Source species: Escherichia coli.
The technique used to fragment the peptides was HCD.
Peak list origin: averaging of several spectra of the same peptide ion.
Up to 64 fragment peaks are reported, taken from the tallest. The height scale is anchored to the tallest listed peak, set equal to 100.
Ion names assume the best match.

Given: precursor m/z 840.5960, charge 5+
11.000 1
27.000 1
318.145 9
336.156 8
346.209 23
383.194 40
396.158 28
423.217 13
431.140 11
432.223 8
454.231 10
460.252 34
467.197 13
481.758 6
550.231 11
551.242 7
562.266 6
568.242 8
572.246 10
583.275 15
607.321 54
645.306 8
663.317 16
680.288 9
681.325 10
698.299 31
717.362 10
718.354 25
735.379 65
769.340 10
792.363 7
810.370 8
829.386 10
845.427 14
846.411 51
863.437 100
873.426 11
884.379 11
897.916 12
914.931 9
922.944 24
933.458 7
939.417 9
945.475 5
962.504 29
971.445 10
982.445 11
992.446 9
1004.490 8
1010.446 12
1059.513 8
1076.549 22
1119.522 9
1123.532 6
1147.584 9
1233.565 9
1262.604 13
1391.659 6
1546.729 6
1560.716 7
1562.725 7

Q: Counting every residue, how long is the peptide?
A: Residues: 38.

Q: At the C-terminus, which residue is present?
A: The residue is lysine (K).

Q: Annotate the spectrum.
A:
| m/z | ion |
|---|---|
| 346.209 | y3 |
| 460.252 | y4 |
| 607.321 | y5 |
| 735.379 | y6 |
| 863.437 | y7 |
| 432.223 | y7++ |
| 962.504 | y8 |
| 481.758 | y8++ |
| 1076.549 | y9 |
| 1147.584 | y10 |
| 1262.604 | y11 |
| 1391.659 | y12 |
| 922.944 | y17++ |
| 396.158 | b3 |
| 467.197 | b4 |
| 568.242 | b5 |
| 681.325 | b6 |
| 810.370 | b7 |
| 939.417 | b8 |
| 1010.446 | b9 |
| 1123.532 | b10 |
| 897.916 | b16++ |
| 971.445 | b17++ |
| 718.354 | y6-NH3 |
| 846.411 | y7-NH3 |
| 945.475 | y8-NH3 |
| 1059.513 | y9-NH3 |
| 550.231 | b5-H2O |
| 663.317 | b6-H2O |
| 792.363 | b7-H2O |
| 992.446 | b9-H2O |
| 982.445 | a9 |
| 318.145 | int. YAT-H2O |
| 336.156 | int. YAT |
| 383.194 | int. PGID |
| 431.140 | int. DAED |
| 454.231 | int. PGIDA |
| 562.266 | int. REEF |
| 583.275 | int. PGIDAE |
| 551.242 | b5-H2O M+1 |

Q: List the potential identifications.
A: TMYATLEEAIDAAREEFLADNPGIDAEDANVQQFNAQK [very strong, 99%]